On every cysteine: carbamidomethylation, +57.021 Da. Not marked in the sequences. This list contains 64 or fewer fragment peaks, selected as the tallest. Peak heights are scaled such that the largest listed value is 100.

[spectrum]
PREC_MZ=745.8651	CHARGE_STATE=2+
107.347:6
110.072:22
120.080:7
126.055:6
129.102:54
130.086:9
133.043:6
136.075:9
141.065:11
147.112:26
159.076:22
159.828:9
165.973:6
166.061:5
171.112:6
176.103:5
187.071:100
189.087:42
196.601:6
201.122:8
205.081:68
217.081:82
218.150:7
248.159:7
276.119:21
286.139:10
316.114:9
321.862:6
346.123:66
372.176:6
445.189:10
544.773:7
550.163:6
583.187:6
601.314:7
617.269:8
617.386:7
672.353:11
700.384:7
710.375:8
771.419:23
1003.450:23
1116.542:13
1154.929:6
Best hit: SEEVATKEELVADA
Assignment confidence: high, 99%
Modified residues: none; Chemical formula: C62H103N15O27; Theoretical neutral mass: 1489.7148 Da; Mass error: +0.6 ppm; Matched intensity: 58%; Bond coverage: 8 of 13; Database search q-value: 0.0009; Source protein: Neurofilament medium polypeptide (NEFM, P07197); Residues: 592-605; Organism: Homo sapiens; Termini: one end was not made by the enzyme; Stretches of unproven order: S1-E2, A5-T6, K7-E9, D13-A14
Matched peaks:
171.112	internal-VA
187.071	y2-H2O
189.087	a2
205.081	y2
217.081	b2
276.119	y3
286.139	internal-VAD
346.123	b3
372.176	internal-EEL
445.189	b4
617.269	b6
1003.450	b9
1116.542	b10

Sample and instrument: Sample organism: Homo sapiens. Label-free proteomics of cerebrospinal fluid from children with bacterial meningitis, viral meningitis and non-infected hospital controls. The aim is to find proteins that distinguish bacterial meningitis from the other groups as diagnostic biomarkers. Sample conditions: material: cerebrospinal fluid. Digest: trypsin. Tandem mass spectra were obtained on Q Exactive. Fragment peaks have been charge-reduced to 1+ wherever their charge could be determined.